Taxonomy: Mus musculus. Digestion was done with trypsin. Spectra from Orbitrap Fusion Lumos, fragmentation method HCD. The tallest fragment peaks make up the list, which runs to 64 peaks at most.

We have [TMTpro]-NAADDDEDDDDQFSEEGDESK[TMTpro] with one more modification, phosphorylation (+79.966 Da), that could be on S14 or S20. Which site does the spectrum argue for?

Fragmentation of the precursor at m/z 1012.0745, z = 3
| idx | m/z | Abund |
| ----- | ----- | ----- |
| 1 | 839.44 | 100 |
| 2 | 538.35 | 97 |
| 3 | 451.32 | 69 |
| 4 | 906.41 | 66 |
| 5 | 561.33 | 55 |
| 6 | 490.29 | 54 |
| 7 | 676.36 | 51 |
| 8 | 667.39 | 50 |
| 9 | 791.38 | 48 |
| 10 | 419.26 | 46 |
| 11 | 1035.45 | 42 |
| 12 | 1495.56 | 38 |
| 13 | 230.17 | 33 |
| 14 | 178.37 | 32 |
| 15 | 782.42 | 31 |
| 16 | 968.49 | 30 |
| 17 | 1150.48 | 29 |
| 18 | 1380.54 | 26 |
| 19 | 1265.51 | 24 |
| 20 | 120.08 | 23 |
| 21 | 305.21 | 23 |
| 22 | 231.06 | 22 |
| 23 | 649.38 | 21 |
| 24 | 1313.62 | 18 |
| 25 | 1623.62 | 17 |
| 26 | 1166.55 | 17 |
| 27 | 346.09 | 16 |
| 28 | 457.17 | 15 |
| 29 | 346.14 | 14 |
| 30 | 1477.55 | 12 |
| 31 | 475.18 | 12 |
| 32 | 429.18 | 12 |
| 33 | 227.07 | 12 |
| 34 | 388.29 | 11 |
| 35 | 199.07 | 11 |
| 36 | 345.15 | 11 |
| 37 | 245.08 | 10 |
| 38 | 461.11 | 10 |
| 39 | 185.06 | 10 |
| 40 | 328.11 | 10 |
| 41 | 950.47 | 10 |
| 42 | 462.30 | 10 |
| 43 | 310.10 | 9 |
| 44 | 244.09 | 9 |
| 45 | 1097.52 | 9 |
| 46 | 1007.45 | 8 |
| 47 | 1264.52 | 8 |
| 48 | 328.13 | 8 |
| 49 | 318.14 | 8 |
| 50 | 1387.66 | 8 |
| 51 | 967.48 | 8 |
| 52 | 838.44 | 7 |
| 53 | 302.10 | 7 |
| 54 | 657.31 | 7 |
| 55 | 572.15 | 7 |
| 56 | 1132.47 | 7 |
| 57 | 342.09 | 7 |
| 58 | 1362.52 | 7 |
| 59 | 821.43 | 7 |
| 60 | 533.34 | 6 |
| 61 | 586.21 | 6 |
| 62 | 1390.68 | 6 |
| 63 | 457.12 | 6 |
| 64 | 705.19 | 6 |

Evidence: y2 at 538.35, y3 at 667.39 and y5 at 839.44. Fits S14. Does not fit S20. The site is S14, that is, [TMTpro]-NAADDDEDDDDQFS[Phospho]EEGDESK[TMTpro].

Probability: 99%
Peaks accounted for: 120.08 [immonium F] | 227.07 [int. DE-18] | 231.06 [int. DD] | 244.09 [int. DQ] | 245.08 [int. DE] | 302.10 [int. ADD] | 305.21 [whole tag] | 346.09 [int. DDD] | 419.26 [b1] | 451.32 [y1] | 461.11 [int. DDDD] | 462.30 [a2] | 490.29 [b2] | 533.34 [a3] | 538.35 [y2] | 561.33 [b3] | 649.38 [y3-18] | 657.31 [y9-98(2+)] | 667.39 [y3] | 676.36 [b4] | 782.42 [y4] | 791.38 [b5] | 821.43 [y5-18] | 839.44 [y5] | 906.41 [b6] | 950.47 [y6-18] | 968.49 [y6] | 1007.45 [a7] | 1035.45 [b7] | 1097.52 [y7] | 1132.47 [b8-18] | 1150.48 [b8] | 1166.55 [y8-98] | 1264.52 [y8] | 1265.51 [b9] | 1313.62 [y9-98] | 1362.52 [b10-18] | 1380.54 [b10] | 1477.55 [b11-18] | 1495.56 [b11] | 1623.62 [b12]